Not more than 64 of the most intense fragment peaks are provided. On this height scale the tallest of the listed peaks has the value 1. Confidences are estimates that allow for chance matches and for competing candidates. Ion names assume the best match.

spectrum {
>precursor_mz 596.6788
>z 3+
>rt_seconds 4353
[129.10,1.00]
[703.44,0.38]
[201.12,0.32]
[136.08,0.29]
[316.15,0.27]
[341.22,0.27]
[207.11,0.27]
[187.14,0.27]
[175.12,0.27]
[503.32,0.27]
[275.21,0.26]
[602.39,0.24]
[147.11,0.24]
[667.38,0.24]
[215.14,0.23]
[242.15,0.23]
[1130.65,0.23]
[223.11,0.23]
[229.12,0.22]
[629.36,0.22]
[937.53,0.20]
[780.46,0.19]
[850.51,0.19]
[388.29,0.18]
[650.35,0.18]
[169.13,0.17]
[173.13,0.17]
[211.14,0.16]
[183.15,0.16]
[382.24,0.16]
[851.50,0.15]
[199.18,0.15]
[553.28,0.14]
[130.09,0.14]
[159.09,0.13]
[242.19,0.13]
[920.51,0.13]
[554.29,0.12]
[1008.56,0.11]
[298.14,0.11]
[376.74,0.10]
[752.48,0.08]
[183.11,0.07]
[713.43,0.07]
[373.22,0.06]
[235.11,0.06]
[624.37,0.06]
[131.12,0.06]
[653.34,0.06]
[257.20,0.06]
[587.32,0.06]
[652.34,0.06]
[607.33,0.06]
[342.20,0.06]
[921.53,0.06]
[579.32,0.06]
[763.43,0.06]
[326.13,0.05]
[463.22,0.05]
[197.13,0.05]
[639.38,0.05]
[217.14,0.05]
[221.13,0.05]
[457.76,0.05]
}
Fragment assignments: 147.11 is y1 +K | 275.21 is y2 +K | 388.29 is y3 +I | 503.32 is y4 +D | 602.39 is y5 +V | 703.44 is y6 +T | 850.51 is y7 +F | 937.53 is y8 +S | 667.38 is b6 | 780.46 is b7 +I | 851.50 is b8 +A | 130.09 is y1-NH3 | 257.20 is y2-H2O | 650.35 is b6-NH3 | 763.43 is b7-NH3 | 920.51 is b9-H2O | 129.10 is a1 | 639.38 is a6 | 242.15 is int(GIA) | 298.14 is int(TVD-H2O) | 316.15 is int(TVD) | 463.22 is int(FTVD) | 624.37 is int(PLKDGI)
Putative peptide: (+43.01)-IPLKDGIASFTVDIKK [very low, 20%]; alternatively IPLK(+43.01)DGIASFTVDIKK [very low, 5%]

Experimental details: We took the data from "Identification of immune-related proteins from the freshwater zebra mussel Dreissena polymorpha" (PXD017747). The sample under study is from Dreissena polymorpha. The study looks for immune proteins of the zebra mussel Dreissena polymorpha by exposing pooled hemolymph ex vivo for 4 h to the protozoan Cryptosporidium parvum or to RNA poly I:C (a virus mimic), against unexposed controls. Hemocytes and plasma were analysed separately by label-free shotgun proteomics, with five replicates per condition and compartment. The sample was digested using trypsin. Instrument used: Q Exactive HF.